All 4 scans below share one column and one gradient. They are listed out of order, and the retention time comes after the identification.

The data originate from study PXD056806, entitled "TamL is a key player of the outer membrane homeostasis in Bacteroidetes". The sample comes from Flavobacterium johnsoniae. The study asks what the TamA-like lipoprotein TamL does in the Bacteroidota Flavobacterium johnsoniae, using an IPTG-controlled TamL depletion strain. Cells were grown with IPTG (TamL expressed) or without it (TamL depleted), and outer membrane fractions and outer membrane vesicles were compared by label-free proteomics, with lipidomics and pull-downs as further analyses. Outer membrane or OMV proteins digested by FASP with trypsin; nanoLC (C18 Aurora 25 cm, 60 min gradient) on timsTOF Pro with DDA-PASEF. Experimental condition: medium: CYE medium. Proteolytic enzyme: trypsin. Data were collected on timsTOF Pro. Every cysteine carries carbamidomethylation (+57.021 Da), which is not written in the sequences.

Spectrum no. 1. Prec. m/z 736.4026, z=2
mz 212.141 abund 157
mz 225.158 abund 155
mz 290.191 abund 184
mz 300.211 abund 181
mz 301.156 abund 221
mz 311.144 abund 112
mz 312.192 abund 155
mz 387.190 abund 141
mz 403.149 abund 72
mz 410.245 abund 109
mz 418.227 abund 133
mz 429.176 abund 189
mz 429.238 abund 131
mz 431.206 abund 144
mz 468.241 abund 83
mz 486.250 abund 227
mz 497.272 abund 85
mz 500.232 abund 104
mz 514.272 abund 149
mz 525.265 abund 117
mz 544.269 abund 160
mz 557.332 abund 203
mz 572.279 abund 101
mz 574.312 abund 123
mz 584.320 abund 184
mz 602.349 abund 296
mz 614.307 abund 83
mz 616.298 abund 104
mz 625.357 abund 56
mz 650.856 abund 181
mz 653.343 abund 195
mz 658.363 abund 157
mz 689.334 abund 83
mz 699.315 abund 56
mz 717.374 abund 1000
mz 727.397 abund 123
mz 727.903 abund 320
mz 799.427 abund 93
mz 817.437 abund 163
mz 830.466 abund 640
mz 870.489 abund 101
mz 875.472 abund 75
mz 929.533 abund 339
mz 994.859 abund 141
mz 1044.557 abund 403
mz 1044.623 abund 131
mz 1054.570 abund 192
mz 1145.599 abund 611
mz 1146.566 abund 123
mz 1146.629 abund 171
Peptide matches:
1. GVGLTDVIN[Deamidated]AIEAAK: 99%
Ions assigned: 418.227 y4+, 602.349 y6+, 717.374 y7+, 830.466 y8+, 929.533 y9+, 1044.557 y10+, 1145.599 y11+, 658.363 y13++, 1054.570 b11+, 514.272 y10-NH3++, 410.245 b5-H2O+, 525.265 b6-H2O+, 727.397 p-H2O++, 727.903 p-NH3++
Retention time: 80.6 min

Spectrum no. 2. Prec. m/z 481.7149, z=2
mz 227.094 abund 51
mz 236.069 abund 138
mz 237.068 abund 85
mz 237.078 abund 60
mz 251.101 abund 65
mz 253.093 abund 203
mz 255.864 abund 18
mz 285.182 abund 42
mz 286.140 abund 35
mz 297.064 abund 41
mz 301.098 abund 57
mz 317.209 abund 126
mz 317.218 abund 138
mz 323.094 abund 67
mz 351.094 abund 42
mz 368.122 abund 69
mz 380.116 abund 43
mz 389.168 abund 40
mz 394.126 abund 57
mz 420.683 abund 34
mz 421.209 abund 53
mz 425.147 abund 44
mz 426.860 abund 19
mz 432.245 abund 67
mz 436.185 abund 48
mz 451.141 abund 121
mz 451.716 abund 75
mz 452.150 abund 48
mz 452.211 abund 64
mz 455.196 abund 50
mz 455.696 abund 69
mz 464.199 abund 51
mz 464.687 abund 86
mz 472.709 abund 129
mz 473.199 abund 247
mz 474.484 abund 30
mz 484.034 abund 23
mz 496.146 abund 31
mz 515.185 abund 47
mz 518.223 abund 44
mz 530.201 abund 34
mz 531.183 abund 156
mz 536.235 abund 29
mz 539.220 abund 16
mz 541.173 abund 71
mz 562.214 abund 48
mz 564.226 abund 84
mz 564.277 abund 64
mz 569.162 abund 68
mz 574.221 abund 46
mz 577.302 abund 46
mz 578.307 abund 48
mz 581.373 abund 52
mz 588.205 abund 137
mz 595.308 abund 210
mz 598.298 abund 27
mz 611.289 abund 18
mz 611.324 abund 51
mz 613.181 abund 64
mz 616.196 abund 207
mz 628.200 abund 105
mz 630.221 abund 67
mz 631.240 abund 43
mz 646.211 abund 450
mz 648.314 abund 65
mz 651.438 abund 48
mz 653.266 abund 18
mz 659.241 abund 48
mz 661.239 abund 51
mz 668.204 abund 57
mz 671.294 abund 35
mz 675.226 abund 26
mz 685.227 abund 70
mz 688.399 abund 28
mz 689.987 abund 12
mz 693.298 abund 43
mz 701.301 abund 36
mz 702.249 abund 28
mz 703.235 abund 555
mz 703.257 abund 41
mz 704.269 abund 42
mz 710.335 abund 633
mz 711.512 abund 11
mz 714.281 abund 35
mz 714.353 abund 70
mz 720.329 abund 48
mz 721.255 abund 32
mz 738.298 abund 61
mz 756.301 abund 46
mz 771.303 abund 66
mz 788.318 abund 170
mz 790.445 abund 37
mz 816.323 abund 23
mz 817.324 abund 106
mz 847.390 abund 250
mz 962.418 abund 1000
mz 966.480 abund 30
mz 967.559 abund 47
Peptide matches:
1. DHDYDGIK: 99%
Ions assigned: 317.218 y3+, 432.245 y4+, 595.308 y5+, 710.335 y6+, 847.390 y7+, 253.093 b2+, 368.122 b3+, 531.183 b4+, 646.211 b5+, 703.235 b6+, 816.323 b7+, 577.302 y5-H2O+, 628.200 b5-H2O+, 685.227 b6-H2O+, 788.318 a7+, 472.709 p-H2O++, 473.199 p-NH3++, 962.418 p+, 286.140 internal DGI, 394.126 internal DYD
Retention time: 55.3 min

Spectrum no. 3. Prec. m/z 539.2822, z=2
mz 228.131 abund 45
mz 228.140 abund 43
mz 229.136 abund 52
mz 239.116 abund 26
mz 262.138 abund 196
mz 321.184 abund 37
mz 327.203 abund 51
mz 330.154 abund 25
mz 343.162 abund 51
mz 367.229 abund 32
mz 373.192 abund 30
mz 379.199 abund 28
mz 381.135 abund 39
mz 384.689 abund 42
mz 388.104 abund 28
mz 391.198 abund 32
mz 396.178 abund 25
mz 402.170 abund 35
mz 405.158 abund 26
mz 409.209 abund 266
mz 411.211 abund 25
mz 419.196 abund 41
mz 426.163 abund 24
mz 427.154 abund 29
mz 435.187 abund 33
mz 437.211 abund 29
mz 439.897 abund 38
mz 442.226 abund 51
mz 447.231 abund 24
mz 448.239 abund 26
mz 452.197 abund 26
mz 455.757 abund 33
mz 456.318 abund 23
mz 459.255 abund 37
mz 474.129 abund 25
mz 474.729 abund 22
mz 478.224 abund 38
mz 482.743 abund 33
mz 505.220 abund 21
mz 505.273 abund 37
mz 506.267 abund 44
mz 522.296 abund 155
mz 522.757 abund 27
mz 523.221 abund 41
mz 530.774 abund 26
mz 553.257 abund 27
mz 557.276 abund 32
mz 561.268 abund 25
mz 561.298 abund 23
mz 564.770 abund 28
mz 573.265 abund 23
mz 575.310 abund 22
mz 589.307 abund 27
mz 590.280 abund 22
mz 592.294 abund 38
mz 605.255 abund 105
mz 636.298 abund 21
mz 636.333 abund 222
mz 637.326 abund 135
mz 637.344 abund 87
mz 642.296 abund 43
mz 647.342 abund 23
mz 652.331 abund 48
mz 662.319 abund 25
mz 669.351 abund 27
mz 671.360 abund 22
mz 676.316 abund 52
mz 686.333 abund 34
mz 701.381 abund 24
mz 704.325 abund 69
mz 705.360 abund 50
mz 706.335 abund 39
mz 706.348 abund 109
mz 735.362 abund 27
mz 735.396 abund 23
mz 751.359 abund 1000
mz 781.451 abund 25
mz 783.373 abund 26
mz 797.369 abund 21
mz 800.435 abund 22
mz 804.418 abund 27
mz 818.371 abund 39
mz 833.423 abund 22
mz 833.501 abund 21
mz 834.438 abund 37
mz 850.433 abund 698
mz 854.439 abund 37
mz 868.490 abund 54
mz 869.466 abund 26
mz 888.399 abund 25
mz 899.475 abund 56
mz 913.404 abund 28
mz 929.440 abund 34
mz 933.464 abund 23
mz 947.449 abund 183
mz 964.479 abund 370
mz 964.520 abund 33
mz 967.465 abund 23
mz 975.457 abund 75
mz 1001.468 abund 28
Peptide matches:
1. LNVN[Deamidated]NLFDK: 95%
Ions assigned: 262.138 y2+, 409.209 y3+, 522.296 y4+, 636.333 y5+, 751.359 y6+, 850.433 y7+, 964.479 y8+, 482.743 y8++, 228.131 b2+, 327.203 b3+, 442.226 b4+, 669.351 b6+, 391.198 y3-H2O+, 505.273 y4-NH3+, 947.449 y8-NH3+, 652.331 b6-NH3+, 530.774 p-NH3++, 343.162 internal N[Deamidated]NL
Retention time: 56.2 min

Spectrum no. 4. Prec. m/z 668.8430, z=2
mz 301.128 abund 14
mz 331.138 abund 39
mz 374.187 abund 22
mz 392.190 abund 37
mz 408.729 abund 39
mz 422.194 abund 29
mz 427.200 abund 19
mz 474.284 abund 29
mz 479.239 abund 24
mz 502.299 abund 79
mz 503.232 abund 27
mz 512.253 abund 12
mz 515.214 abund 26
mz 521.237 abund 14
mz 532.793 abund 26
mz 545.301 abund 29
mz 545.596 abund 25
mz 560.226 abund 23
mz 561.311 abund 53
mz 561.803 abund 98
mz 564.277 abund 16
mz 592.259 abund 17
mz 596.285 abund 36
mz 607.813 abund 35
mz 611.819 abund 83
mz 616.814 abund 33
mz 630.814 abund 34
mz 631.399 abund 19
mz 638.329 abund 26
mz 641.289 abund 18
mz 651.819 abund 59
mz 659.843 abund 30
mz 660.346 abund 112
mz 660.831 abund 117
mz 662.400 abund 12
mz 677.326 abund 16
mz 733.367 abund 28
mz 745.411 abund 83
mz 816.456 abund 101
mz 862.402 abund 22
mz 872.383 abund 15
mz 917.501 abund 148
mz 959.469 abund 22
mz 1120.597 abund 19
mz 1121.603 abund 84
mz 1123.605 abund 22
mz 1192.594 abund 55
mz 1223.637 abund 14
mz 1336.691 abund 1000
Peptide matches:
1. NTGFTAN[Deamidated]KGGQIK: 95%
Ions assigned: 502.299 y5+, 745.411 y7+, 816.456 y8+, 408.729 y8++, 917.501 y9+, 532.793 y10++, 1121.603 y11+, 561.311 y11++, 611.819 y12++, 521.237 b5+, 503.232 b5-H2O+, 659.843 p-H2O++, 660.346 p-NH3++, 1336.691 p+
Retention time: 15.1 min